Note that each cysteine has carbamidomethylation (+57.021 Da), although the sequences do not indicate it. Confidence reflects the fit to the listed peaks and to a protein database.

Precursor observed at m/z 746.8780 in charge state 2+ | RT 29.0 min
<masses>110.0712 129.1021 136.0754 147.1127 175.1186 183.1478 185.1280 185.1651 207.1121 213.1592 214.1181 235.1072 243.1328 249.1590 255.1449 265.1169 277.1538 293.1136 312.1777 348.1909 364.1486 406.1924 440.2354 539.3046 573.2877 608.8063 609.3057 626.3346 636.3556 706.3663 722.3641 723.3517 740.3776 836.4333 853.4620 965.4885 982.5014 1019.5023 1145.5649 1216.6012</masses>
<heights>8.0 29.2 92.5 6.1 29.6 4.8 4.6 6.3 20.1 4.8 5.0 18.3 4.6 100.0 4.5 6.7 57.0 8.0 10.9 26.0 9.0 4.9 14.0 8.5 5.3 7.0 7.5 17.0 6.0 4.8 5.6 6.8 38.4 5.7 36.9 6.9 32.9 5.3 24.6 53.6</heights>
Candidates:
1. YIAYELNSVQHR | very high, 99%
Mods: none
Calculated monoisotopic mass: 1491.7470 Da
Mass error: -3.7 ppm
Taxon: Homo sapiens
Measured neutral mass: 1491.741 Da
Order not fixed by the main ion series: Y1-I2
Ion assignments: 249.1590 a2; 136.0754 imm. Y; 277.1538 b2; 1216.6012 y10; 740.3776 y6; 853.4620 y7; 982.5014 y8; 175.1186 y1; 348.1909 b3; 1145.5649 y9; 207.1121 internal-AY-CO; 235.1072 internal-AY; 626.3346 y5; 440.2354 y3; 312.1777 y2; 364.1486 internal-AYE; 539.3046 y4; 110.0712 imm. H; 293.1136 internal-YE; 609.3057 y5-NH3; 608.8063 y10++; 723.3517 y6-NH3; 265.1169 internal-YE-CO; 836.4333 y7-NH3; 722.3641 y6-H2O; 573.2877 y9++; 243.1328 internal-EL; 185.1280 internal-IA

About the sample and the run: Material from Homo sapiens was analysed. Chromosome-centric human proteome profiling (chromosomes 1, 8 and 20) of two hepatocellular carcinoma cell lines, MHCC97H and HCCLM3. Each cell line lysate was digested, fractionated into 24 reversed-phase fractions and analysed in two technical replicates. Fragment ions were generated by HCD.